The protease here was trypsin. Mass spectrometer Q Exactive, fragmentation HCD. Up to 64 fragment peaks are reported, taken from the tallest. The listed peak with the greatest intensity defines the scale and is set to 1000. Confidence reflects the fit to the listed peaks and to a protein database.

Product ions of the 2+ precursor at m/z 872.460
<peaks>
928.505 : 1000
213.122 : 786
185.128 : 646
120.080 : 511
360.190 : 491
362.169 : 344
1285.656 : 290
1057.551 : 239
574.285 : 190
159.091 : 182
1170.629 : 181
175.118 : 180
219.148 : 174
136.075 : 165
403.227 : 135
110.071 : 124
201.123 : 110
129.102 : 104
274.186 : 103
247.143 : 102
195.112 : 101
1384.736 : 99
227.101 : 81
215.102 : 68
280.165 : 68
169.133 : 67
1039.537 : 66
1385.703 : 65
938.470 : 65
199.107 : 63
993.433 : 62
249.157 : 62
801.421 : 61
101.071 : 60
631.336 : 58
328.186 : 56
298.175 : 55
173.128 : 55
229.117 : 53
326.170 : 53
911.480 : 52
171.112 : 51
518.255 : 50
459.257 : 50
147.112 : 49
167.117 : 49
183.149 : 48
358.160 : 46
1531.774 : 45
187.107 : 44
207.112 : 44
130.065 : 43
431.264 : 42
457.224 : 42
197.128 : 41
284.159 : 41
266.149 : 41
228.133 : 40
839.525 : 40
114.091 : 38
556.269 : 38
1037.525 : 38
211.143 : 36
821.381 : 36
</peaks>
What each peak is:
175.118  y1
631.336  y5
928.505  y8
1057.551  y9
1170.629  y10
1285.656  y11
459.257  b4
574.285  b5
911.480  y8-NH3
1039.537  y9-H2O
197.128  b2-H2O
556.269  b5-H2O
431.264  a4
280.165  int PTV-H2O
298.175  int PTV
358.160  int DLE
457.224  int VDEI
Putative peptide: TIMIDLEPTVVDEIR, 0.90
Mods: none; Elemental formula: C76H130N18O26S; Theoretical neutral mass: 1742.9124 Da; Bond coverage: 6 of 14; Order taken from the database: T1-I4, P8-V10, V11-I14